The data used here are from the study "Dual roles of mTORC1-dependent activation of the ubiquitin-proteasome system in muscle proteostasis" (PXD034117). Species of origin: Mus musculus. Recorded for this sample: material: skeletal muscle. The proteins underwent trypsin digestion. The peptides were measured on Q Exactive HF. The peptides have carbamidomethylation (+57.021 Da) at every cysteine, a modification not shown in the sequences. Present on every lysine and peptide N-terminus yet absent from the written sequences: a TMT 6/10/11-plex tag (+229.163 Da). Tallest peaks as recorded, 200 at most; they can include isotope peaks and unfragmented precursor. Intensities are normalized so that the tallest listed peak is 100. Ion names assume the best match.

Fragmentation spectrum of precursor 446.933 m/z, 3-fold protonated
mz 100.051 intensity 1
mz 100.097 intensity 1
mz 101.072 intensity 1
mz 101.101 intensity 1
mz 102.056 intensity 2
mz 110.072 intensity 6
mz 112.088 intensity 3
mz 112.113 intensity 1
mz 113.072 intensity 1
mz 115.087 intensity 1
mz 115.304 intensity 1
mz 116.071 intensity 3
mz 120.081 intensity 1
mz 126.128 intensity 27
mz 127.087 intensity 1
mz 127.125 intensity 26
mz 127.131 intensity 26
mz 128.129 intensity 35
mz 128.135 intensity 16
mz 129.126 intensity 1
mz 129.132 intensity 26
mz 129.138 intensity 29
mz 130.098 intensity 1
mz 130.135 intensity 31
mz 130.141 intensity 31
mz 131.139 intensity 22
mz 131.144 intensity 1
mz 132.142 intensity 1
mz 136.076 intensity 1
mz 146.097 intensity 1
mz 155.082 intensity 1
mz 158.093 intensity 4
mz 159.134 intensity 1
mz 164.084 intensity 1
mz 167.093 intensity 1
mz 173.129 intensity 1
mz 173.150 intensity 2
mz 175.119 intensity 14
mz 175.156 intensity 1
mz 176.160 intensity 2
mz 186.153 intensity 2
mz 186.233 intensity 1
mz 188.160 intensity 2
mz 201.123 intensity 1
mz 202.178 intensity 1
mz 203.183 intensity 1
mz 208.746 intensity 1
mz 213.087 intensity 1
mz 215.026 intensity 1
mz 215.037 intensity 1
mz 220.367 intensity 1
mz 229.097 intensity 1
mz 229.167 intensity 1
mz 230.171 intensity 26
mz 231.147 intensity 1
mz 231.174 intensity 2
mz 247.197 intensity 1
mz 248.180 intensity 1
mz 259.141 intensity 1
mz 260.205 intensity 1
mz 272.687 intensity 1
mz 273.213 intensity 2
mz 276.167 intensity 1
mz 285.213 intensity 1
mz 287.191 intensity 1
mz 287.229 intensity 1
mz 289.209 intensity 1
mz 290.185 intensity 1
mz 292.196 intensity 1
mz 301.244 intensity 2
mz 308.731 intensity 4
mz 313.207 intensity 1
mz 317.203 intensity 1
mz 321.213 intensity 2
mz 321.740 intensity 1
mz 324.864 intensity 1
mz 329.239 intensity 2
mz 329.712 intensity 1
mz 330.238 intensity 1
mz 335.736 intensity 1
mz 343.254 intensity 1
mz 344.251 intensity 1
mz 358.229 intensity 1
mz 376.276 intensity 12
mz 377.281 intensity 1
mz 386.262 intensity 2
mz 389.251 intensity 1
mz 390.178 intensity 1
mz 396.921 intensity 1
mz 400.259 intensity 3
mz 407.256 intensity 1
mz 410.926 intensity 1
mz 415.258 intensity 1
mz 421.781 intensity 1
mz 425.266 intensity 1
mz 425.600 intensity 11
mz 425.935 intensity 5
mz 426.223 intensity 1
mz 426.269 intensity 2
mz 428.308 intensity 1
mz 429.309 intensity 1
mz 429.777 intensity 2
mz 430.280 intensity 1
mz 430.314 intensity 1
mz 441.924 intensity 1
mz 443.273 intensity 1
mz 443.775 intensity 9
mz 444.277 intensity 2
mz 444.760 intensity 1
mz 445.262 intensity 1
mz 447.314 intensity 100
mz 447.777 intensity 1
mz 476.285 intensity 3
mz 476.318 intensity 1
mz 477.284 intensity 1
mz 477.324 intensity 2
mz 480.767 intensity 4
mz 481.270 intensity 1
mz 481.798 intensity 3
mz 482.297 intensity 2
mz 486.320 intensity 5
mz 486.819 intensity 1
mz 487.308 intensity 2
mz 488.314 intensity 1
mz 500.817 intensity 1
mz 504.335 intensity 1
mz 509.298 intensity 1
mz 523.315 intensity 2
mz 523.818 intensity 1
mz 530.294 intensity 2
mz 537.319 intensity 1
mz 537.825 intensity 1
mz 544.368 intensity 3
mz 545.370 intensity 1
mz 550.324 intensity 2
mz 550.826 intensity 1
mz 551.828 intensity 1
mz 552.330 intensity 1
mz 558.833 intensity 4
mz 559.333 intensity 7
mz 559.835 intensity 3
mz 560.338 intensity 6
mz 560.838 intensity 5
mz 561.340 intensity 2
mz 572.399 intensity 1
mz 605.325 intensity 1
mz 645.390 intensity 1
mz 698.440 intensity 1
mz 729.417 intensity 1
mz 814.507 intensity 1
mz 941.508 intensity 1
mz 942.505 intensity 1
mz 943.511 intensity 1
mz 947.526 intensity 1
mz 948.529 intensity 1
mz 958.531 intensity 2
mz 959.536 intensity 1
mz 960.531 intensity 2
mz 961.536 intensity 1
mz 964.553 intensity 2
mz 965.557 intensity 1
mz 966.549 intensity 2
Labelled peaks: 175.119 (y1); 276.167 (y2); 389.251 (y3); 476.285 (y4); 605.325 (y5); 481.798 (y6 2+); 158.093 (y1-NH3); 259.141 (y2-NH3); 523.315 (b5-H2O 2+); 425.600 (precursor-CH4SO 3+); 102.056 (immonium E); 112.088 (immonium R-NH3); 230.171 (intact tag); 126.128 (reporter); 127.125 (reporter); 127.131 (reporter); 128.129 (reporter); 128.135 (reporter); 129.126 (reporter); 129.132 (reporter); 129.138 (reporter); 130.135 (reporter); 130.141 (reporter); 131.139 (reporter); 131.144 (reporter); 132.142 (reporter 13C); 231.174 (intact tag 13C); 425.935 (precursor-CH4SO 3+ 13C); 426.269 (precursor-CH4SO 3+ 13C2); 477.284 (y4 13C); 482.297 (y6 2+ 13C); 523.818 (b5-H2O 2+ 13C)
Sequence: M(ox)KESITR
P(correct): 0.90
PTMs: oxidation on M1
Calculated mass: 1337.7743 Da
Matched intensity: 57%
Bond coverage: 6 of 6
From protein: Filamin-C (Flnc, Q8VHX6)